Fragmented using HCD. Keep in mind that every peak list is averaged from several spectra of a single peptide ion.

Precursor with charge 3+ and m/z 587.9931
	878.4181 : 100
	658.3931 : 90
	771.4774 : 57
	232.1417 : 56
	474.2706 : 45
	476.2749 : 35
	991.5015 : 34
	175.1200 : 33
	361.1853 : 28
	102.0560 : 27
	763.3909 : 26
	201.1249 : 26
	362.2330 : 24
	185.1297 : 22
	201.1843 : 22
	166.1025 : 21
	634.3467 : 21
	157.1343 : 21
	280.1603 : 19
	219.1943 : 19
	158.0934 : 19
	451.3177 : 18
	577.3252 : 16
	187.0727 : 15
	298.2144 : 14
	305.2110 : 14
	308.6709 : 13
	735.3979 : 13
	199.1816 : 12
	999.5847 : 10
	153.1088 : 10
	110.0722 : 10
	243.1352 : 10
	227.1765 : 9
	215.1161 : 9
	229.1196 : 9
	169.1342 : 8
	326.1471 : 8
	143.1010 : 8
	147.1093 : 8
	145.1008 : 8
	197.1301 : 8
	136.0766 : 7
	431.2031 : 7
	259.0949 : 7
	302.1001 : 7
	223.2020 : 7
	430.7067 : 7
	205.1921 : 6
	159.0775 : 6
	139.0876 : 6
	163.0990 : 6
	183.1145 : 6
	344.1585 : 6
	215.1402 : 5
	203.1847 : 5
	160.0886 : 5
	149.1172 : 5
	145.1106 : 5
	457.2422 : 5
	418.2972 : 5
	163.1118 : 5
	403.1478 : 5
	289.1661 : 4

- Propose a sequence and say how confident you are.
  (itraq8)-GNTGEN(deam)LLALLEGR
Reliability: very high, 99%

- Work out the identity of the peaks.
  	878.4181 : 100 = b6
	658.3931 : 90 = y6
	771.4774 : 57 = y7
	232.1417 : 56 = y2
	474.2706 : 45 = y4
	476.2749 : 35 = b2
	991.5015 : 34 = b7
	175.1200 : 33 = y1
	361.1853 : 28 = y3
	102.0560 : 27 = imm. E
	763.3909 : 26 = b5
	201.1249 : 26 = ?
	362.2330 : 24 = b1
	185.1297 : 22 = int. LA
	201.1843 : 22 = ?
	166.1025 : 21 = ?
	634.3467 : 21 = b4
	157.1343 : 21 = int. LA-28
	280.1603 : 19 = ?
	219.1943 : 19 = ?
	158.0934 : 19 = y1-17
	451.3177 : 18 = ?
	577.3252 : 16 = b3
	187.0727 : 15 = int. GE
	298.2144 : 14 = int. LLA
	305.2110 : 14 = intact tag
	308.6709 : 13 = ?
	735.3979 : 13 = a5
	199.1816 : 12 = int. LL-28
	999.5847 : 10 = y9
	153.1088 : 10 = ?
	110.0722 : 10 = ?
	243.1352 : 10 = int. LE
	227.1765 : 9 = int. LL
	215.1161 : 9 = y2-17
	229.1196 : 9 = y4-17^2
	169.1342 : 8 = ?
	326.1471 : 8 = ?
	143.1010 : 8 = ?
	147.1093 : 8 = ?
	145.1008 : 8 = ?
	197.1301 : 8 = ?
	136.0766 : 7 = ?
	431.2031 : 7 = ?
	259.0949 : 7 = ?
	302.1001 : 7 = int. GEN(deam)
	223.2020 : 7 = ?
	430.7067 : 7 = ?
	205.1921 : 6 = ?
	159.0775 : 6 = int. TG
	139.0876 : 6 = ?
	163.0990 : 6 = ?
	183.1145 : 6 = ?
	344.1585 : 6 = y3-17
	215.1402 : 5 = int. LE-28
	203.1847 : 5 = ?
	160.0886 : 5 = ?
	149.1172 : 5 = ?
	145.1106 : 5 = ?
	457.2422 : 5 = y4-17
	418.2972 : 5 = ?
	163.1118 : 5 = ?
	403.1478 : 5 = int. TGEN(deam)
	289.1661 : 4 = ?

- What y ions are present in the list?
  y1, y2, y3, y4, y6, y7 and y9.

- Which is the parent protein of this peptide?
  Small ribosomal subunit protein uS4 (rpsD, P0A7V8), residues 84 to 97.

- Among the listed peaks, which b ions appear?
  b1, b2, b3, b4, b5, b6 and b7.